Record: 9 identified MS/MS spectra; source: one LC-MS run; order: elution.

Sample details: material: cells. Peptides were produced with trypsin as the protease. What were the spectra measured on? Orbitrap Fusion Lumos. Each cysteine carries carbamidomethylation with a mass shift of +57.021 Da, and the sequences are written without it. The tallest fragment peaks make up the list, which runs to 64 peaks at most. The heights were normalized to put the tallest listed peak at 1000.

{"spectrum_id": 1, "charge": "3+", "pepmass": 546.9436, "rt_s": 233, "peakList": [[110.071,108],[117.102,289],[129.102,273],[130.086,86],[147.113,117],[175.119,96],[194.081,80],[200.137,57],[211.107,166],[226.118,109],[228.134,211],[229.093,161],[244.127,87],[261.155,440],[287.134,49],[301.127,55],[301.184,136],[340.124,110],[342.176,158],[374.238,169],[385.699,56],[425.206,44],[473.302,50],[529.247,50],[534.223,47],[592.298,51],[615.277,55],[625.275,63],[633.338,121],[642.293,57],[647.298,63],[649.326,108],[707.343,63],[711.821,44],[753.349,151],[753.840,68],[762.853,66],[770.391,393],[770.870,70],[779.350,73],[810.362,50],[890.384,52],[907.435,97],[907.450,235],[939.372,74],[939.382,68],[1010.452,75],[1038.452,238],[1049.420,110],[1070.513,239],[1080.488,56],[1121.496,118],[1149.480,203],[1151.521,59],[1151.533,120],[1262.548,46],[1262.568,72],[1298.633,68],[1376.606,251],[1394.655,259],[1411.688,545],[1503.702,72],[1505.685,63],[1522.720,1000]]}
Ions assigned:
y1	147.113
y2	261.155
y3	374.238
y4	473.302
y5	633.338
y6	770.391
y6^2	385.699
y7	907.450
y8	1070.513
y9^2	592.298
y10^2	649.326
y11	1411.688
b2	228.134
b3	342.176
y1-18	129.102
y1-17	130.086
y2-17	244.127
y11-17	1394.655
y12-17	1522.720
b2-17	211.107
b9-17	1149.480
a2	200.137
int(NN)	229.093
int(YH)	301.127
int(HHCV)	534.223
imm H	110.071
Proposed peptide: VQNNLYHHCVINK 0.99
Mods: only the fixed ones
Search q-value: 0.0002
Neutral mass: 1637.809 Da

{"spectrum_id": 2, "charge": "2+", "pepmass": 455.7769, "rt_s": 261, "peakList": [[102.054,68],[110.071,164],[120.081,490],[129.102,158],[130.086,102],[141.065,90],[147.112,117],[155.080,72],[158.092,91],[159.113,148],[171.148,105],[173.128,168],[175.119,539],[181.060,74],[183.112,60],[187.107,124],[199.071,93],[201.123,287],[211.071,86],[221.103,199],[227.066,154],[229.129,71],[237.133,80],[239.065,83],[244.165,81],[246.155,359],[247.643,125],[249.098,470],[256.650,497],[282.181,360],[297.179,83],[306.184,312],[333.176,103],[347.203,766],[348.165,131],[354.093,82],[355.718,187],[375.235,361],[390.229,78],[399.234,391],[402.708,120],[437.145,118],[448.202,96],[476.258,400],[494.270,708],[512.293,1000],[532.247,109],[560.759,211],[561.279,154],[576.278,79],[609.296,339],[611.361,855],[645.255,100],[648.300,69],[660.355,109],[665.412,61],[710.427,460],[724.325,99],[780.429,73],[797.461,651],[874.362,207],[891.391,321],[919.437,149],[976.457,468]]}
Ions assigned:
y1	175.119
y3	375.235
y4	512.293
y4^2	256.650
y5	611.361
y5^2	306.184
y6	710.427
y6^2	355.718
y7	797.461
y7^2	399.234
b2	201.123
y1-17	158.092
y4-18^2	247.643
y5-18^2	297.179
y6-17^2	347.203
y7-17	780.429
y7-18^2	390.229
b2-18	183.112
b3-18	282.181
a2	173.128
int(SV-28)	159.113
int(SV)	187.107
int(VH)	237.133
imm H	110.071
Proposed peptide: LSVVHTVR 0.99
Mods: none
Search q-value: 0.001
Neutral mass: 909.539 Da

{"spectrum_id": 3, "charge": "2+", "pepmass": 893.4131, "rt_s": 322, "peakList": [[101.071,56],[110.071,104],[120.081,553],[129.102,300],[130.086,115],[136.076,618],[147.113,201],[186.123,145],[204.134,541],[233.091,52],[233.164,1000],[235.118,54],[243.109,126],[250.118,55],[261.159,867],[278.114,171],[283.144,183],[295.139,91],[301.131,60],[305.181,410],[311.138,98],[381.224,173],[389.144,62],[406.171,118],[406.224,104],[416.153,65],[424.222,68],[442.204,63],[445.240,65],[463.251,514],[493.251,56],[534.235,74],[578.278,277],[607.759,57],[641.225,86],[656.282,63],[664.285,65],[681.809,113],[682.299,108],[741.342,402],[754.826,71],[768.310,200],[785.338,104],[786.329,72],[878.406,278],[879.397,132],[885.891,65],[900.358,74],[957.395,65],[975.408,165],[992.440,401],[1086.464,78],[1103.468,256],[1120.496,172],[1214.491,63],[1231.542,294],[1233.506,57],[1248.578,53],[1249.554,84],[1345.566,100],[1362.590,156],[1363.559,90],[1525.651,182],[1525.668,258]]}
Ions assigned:
y1	147.113
y2	204.134
y3	305.181
y4	406.224
y5	463.251
y6	578.278
y7	741.342
y8	878.406
y9	992.440
y10	1120.496
y12	1362.590
y12^2	681.809
y13	1525.668
b2	261.159
b3	424.222
y1-18	129.102
y1-17	130.086
y2-18	186.123
y5-18	445.240
y9-17	975.408
y10-17	1103.468
y11-17	1231.542
y12-17	1345.566
y13-17^2	754.826
b11-17	1363.559
a2	233.164
int(NQ)	243.109
int(YN-28)	250.118
int(YN)	278.114
int(FY-28)	283.144
int(HY)	301.131
int(FY)	311.138
int(YNQ)	406.171
int(HYD)	416.153
imm Q	101.071
imm H	110.071
imm F	120.081
imm Y	136.076
Proposed peptide: IFYNQQNHYDGTTGK 0.99
Mods: none
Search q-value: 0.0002
Neutral mass: 1784.812 Da

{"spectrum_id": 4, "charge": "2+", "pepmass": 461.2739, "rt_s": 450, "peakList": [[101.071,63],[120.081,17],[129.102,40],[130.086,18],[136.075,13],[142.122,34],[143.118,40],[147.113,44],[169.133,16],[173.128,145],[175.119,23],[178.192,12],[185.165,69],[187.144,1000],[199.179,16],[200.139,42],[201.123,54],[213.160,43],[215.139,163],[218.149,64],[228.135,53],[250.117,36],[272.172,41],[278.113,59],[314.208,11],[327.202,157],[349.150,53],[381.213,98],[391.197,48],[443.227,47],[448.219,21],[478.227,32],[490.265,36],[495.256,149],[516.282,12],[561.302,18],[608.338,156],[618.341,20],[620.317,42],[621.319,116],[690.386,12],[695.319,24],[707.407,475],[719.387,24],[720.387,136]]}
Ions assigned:
y1	147.113
y2	218.149
y3	381.213
y4	495.256
y5	608.338
y6	707.407
b2	215.139
b3	314.208
y1-18	129.102
y1-17	130.086
y2-18	200.139
y2-17	201.123
y4-17	478.227
y6-17	690.386
a2	187.144
int(IV-28)	185.165
int(IV)	213.160
int(IN)	228.135
int(NY-28)	250.117
int(NY)	278.113
int(VIN)	327.202
int(NYA)	349.150
int(INY)	391.197
int(VINY)	490.265
imm Y	136.075
Proposed peptide: TIVINYAK 0.99
Mods: none
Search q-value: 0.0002
Neutral mass: 920.533 Da

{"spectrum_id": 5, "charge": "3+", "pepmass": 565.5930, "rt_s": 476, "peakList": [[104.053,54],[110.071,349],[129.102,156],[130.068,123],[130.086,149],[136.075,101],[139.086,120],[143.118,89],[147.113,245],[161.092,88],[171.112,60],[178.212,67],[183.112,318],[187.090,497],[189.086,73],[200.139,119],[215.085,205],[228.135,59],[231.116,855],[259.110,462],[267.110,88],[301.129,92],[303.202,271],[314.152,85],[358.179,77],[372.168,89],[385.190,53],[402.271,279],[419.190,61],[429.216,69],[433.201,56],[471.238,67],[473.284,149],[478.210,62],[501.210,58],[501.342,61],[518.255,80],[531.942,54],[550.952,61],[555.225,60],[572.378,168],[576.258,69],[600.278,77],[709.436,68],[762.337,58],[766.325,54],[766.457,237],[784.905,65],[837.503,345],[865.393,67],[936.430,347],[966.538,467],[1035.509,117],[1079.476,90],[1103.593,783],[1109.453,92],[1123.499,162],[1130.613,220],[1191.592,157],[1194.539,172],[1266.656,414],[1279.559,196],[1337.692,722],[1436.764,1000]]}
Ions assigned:
y1	147.113
y4	478.210
y6	762.337
y9	1109.453
y9^2	555.225
y11	1279.559
b2	189.086
y1-18	129.102
y1-17	130.086
b11-18^2	600.278
b14-17^2	766.325
a2	161.092
imm M	104.053
imm H	110.071
Proposed peptide: TSNIGLSMEFHGNCK 0.90
Mods: only the fixed ones
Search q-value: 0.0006
Neutral mass: 1693.757 Da

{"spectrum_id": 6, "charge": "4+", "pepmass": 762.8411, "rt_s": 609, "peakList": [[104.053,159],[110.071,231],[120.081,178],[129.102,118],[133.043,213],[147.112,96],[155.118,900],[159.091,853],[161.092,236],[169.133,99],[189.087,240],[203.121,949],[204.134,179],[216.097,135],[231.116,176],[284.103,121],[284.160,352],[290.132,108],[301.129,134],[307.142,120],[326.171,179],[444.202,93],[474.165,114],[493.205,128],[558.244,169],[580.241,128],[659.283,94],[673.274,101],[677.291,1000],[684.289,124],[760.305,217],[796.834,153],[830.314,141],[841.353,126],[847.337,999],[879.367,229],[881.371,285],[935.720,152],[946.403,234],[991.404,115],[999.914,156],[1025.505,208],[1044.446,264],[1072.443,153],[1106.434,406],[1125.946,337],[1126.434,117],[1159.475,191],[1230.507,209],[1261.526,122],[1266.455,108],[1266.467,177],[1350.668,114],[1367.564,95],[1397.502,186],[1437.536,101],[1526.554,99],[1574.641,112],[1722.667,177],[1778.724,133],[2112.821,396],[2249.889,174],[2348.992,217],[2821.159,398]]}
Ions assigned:
y1	147.112
y2	307.142
y3	444.202
y4	558.244
y5	673.274
y6	760.305
y7	847.337
y8	946.403
y9	1106.434
y10	1266.467
y11	1397.502
y12	1526.554
y14	1722.667
b2	189.087
y1-18	129.102
y7-17	830.314
b3-18	284.160
a2	161.092
int(PVE)	326.171
imm M	104.053
imm H	110.071
imm C(cam)	133.043
imm W	159.091
Proposed peptide: TSLWQQRPELSPVEMCCVSSDNHCK 0.99
Mods: only the fixed ones
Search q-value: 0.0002
Neutral mass: 3047.335 Da
Probable second peptide in the scan: VMWNTAVHSEFMHDHADYGFPSCEGK/4 at m/z 763.83, with y2 204.134, b2 231.116, y4 493.205, y5 580.241, y6 677.291, y9 1044.446, y10 1159.475, y11 1230.507, y12 1367.564

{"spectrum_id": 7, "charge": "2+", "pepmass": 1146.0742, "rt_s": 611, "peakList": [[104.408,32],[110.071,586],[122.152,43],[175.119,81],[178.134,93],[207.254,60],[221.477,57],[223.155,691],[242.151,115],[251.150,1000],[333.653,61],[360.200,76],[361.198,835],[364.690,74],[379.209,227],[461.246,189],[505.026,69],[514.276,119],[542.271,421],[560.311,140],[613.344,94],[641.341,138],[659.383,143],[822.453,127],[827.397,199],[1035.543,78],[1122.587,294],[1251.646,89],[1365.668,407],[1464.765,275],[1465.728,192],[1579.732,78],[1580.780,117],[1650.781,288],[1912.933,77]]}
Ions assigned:
y1	175.119
y3	360.200
y4	461.246
y5	560.311
y6	659.383
y7	822.453
y9	1035.543
y10	1122.587
y11	1251.646
y12	1365.668
y13	1464.765
y15	1650.781
y17	1912.933
b2	251.150
b3	379.209
b4	542.271
b5	641.341
b7	827.397
b3-18	361.198
a2	223.155
a4	514.276
a5	613.344
int(LQ)	242.151
imm H	110.071
Proposed peptide: HLQYVADVNESNVYVVTQGR 0.99
Mods: none
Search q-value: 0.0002
Neutral mass: 2290.134 Da

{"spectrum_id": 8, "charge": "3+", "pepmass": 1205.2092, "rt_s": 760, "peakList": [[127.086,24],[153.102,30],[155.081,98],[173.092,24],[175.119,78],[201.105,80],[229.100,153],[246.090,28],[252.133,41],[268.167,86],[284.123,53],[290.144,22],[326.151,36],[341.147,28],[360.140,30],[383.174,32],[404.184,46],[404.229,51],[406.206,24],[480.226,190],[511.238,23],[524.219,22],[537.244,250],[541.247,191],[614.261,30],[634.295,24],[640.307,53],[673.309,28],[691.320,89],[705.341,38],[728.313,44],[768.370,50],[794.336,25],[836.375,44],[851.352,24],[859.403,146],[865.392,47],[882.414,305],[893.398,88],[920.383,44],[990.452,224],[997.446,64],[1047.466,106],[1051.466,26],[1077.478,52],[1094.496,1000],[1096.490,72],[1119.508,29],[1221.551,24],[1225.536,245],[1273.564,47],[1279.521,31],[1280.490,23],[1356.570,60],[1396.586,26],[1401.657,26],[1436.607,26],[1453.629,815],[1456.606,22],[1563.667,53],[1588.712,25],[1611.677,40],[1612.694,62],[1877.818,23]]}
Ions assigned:
y1	175.119
y2	290.144
y3	404.184
y4	541.247
y5	640.307
y7	768.370
y8	882.414
y9	997.446
y10	1094.496
y11	1225.536
y12	1356.570
y13	1453.629
y15	1611.677
y28^2	1396.586
b2	173.092
y4-17	524.219
y8-17	865.392
y10-17	1077.478
y13-17	1436.607
y17-17^2	920.383
b2-18	155.081
b3-18	268.167
int(PM-28)	201.105
int(PM)	229.100
int(NM)	246.090
int(PGP)	252.133
int(GPE)	284.123
int(PPM)	326.151
int(PMM)	360.140
int(GPPM)	383.174
int(PGPPM)	480.226
int(PGPPMG)	537.244
y15 iso1	1612.694
Proposed peptide: ATIPGPPMGPGPAMGPEGAANMGTPMMPDNGAVHNDR 0.90
Mods: none
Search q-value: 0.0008
Neutral mass: 3612.606 Da

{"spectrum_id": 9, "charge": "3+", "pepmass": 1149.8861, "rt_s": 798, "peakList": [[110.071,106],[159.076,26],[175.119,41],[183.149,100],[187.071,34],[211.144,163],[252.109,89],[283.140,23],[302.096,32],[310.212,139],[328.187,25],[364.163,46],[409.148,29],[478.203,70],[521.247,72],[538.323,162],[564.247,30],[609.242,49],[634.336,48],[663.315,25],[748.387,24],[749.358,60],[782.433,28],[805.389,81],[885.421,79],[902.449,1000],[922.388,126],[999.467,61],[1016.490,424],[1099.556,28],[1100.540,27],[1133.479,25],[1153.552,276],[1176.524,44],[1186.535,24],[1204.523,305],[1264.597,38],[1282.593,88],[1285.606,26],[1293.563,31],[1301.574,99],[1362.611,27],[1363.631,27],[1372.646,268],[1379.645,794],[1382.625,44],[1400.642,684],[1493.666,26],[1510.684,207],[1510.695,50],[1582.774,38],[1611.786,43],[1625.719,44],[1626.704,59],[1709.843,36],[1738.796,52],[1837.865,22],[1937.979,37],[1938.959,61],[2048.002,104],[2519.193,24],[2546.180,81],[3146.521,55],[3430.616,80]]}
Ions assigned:
y1	175.119
y5	521.247
y6	634.336
y8	805.389
y9	902.449
y10	1016.490
y11	1153.552
y12	1282.593
y13	1379.645
y14	1510.684
y15	1625.719
y16	1738.796
y17	1837.865
y19	2048.002
y29	3146.521
b2	187.071
b3	302.096
b8	922.388
b10	1133.479
b11	1204.523
b12	1301.574
b13	1400.642
b14^2	749.358
b16	1709.843
b18	1937.979
b23	2546.180
y9-17	885.421
y10-17	999.467
y12-18	1264.597
y13-17	1362.611
y14-17	1493.666
b13-18	1382.625
a2	159.076
a11	1176.524
a13	1372.646
int(PL-28)	183.149
int(PL)	211.144
int(HN)	252.109
int(PNA)	283.140
int(VPL)	310.212
int(VID)	328.187
int(PEH)	364.163
int(PEHN)	478.203
int(PLVID)	538.323
imm H	110.071
Proposed peptide: DADSTEFRPNAPVPLVIDMPEHNPGNLGGTMR 0.99
Mods: none
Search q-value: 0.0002
Neutral mass: 3446.636 Da